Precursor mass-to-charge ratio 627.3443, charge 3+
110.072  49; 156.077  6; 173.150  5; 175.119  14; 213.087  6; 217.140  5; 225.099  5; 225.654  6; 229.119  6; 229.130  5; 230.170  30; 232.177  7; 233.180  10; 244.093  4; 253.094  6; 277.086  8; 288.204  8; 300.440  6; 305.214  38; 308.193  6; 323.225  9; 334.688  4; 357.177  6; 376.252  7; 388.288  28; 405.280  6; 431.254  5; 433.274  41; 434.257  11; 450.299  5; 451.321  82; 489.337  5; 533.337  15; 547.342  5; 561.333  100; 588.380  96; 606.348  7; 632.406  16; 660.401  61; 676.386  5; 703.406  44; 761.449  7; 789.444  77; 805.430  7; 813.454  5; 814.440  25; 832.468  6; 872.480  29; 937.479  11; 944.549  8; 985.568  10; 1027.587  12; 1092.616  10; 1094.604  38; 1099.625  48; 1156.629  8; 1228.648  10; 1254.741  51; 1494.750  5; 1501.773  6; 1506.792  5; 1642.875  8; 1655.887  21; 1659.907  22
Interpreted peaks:
110.072,immonium H
225.099,int DH-CO
229.119,int VE
244.093,int QD
253.094,int DH
277.086,int EM(+15.99)
305.214,whole tag
357.177,int QVE
405.280,a1+
433.274,b1+
451.321,y1+
533.337,a2+
561.333,b2+
588.380,y2+
632.406,a3+
660.401,b3+
703.406,y3+
761.449,a4+
789.444,b4+
813.454,y4-H2O+
814.440,y4-NH3+
872.480,b5-CH4SO+
944.549,y5+
985.568,b6-CH4SO+
1027.587,y6-CH4SO+
1156.629,y7-CH4SO+
1228.648,b8-CH4SO+
Best hit: (+304.21)-QQVEM(+15.99)LQDHK(+304.21)
Match confidence: high
Mods: a TMTpro tag on the N-terminus, oxidation on M5 and a TMTpro tag on K10
Theoretical neutral mass: 1879.0119 Da
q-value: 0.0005
Protein: Unconventional myosin-XVIIIb (MYO18B, Q8IUG5)
Protein positions: 1660-1669
Organism: Homo sapiens
Residues whose order the peaks leave open: L6-Q7

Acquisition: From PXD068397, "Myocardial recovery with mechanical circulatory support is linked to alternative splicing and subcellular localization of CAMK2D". The sample is from Homo sapiens. Proteolytic enzyme: trypsin. Spectra were acquired on Q Exactive HF-X. The peak lists were processed by MaxQuant, which moves fragments of known charge to their 1+ m/z.